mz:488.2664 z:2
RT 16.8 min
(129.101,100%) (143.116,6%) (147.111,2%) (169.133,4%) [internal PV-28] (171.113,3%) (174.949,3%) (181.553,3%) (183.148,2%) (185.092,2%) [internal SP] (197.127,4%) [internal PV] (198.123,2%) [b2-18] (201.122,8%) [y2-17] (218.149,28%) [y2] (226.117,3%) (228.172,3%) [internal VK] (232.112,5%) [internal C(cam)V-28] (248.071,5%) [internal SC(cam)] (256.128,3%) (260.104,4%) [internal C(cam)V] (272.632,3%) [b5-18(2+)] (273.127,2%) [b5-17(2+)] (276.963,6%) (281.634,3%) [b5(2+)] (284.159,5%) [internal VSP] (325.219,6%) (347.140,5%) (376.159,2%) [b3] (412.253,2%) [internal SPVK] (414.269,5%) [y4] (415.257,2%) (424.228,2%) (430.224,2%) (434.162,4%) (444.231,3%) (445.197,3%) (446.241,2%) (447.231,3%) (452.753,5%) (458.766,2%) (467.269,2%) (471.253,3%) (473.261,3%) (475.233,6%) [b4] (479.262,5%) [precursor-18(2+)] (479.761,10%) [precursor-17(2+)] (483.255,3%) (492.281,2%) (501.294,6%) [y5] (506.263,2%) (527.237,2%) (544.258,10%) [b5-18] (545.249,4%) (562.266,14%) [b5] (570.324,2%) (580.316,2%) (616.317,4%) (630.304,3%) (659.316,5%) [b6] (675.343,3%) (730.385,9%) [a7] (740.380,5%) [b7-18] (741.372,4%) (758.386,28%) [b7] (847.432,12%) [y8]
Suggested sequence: KSC(cam)VSPVKA
Probability correct: 99%
Competing matches: none
Mods: carbamidomethylation on C3
Precursor error: -3.7 ppm
Matched intensity: 49%
Backbone bonds with an ion: 6 of 8
Source protein: Antileukoproteinase (SLPI, P03973)
Residues: 124-132
Taxon: Homo sapiens
Order not fixed by the main ion series: S2-C3, K8-A9

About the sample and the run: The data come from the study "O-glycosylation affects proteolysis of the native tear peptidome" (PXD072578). Species sampled: Homo sapiens. Conditions of this sample: material: tear fluid; extract: endogenous peptides (10 kDa filtrate). Prep note: protease digestion skipped. These are HCD spectra acquired on Orbitrap Eclipse.